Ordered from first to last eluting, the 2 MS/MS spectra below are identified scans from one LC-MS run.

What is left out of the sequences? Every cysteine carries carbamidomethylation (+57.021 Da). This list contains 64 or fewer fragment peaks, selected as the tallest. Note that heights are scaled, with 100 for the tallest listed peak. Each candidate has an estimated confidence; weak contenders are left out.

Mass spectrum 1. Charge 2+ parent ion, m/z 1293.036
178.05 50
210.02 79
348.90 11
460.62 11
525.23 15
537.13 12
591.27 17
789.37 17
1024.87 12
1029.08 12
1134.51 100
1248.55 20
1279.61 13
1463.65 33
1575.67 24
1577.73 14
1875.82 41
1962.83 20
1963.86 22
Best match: MGGMNMSPWESQNPGGGQFGNNMR picked at isotope +1
Confidence in the match: 0.90
Not ruled out: none in contention
Backbone bonds with an ion: 6 of 23
Matched peaks: 591.27 is y5 | 1134.51 is y11 | 1248.55 is y12 | 1463.65 is y14 | 1575.67 is y15-NH3 | 1875.82 is y17 | 1962.83 is y18

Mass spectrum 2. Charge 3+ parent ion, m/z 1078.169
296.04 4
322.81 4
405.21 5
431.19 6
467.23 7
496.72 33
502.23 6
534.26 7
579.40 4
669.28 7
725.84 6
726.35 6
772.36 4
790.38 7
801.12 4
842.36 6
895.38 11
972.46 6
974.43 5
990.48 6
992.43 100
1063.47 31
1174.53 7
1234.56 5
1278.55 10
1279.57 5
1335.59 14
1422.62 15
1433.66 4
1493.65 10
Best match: QLYEQQSINSQM[Oxidation]ASLASGSQAPPESDYER picked at isotope +2
Confidence in the match: 0.85
Not ruled out: none in contention
Backbone bonds with an ion: 13 of 28
Matched peaks: 405.21 is b3 | 467.23 is y3 | 496.72 is y8++ | 534.26 is b4 | 669.28 is y5 | 772.36 is b6-H2O | 790.38 is b6 | 895.38 is y7 | 972.46 is b8-H2O | 974.43 is y8-H2O | 990.48 is b8 | 992.43 is y8 | 1063.47 is y9 | 1174.53 is b10-NH3 | 1278.55 is y11 | 1335.59 is y12 | 1422.62 is y13 | 1493.65 is y14

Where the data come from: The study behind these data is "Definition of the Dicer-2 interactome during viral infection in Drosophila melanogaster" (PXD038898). Species of origin: Drosophila melanogaster. Whole flies lysed, anti-GFP immunoprecipitation (uMACS), methanol/ammonium acetate precipitation, reduction-alkylation, trypsin digestion; nanoLC C18 reversed-phase, Q Exactive Plus, positive mode DDA, HCD; spectral counting. Sample details: material: whole adult flies; extract: anti-GFP immunoprecipitate. Peptides were produced with trypsin as the protease.